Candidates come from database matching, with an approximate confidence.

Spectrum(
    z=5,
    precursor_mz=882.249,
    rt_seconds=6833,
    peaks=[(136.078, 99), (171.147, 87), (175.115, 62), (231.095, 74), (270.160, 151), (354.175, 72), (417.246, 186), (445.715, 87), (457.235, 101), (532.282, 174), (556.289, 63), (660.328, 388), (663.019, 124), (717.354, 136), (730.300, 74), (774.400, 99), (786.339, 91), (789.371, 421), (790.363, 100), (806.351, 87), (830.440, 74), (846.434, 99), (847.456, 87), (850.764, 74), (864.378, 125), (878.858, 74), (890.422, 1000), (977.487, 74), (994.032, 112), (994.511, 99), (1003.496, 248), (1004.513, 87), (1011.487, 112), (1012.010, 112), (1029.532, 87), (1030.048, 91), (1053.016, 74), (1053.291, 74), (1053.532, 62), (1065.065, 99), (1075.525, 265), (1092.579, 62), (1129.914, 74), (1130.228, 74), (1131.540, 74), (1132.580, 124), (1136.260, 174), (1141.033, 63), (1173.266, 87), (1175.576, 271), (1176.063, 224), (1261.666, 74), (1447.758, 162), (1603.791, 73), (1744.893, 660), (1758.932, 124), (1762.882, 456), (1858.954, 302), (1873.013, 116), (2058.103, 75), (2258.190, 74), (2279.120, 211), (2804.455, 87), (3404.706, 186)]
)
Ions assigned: 417.246 y3, 532.282 y4, 660.328 y5, 789.371 y6, 890.422 y7, 445.715 y7^2, 1003.496 y8, 1603.791 y13, 1858.954 y15, 1011.487 y16^2, 1075.525 y17^2, 2279.120 y18, 1175.576 y19^2, 457.235 b4, 556.289 b5, 717.354 b14^2, 830.440 b16^2, 1758.932 b17, 1873.013 b18, 994.032 b19^2, 663.019 b19^3, 2058.103 b20, 1029.532 b20^2, 1065.065 b21^2, 2258.190 b22, 2804.455 b26, 1092.579 b30^3, 3404.706 b31, 1173.266 b32^3, 1131.540 y18-NH3^2, 171.147 a2, 878.858 parent-NH3^5, 136.078 imm(Y)
Ranking:
#1 VVEEVANAHGGRVDILVNNAAEQYVRPC(+57.02)ITEITEQDLER (confidence 0.99)
Modified residues: carbamidomethylation on C28
Theoretical neutral mass: 4406.1925 Da
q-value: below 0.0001
Residues the ladder does not order: V1-E4, A6-D14, V25-R26, P27-T30, L37-R39

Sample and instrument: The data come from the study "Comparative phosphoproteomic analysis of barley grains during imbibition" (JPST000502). Recorded for this sample: organism: Hordeum vulgare; strain: Golden Promise; material: embryo; extract: phosphopeptide enrichment (HAMMOC, titania). The protein sample was treated with trypsin for digestion. Instrument used: TripleTOF 5600.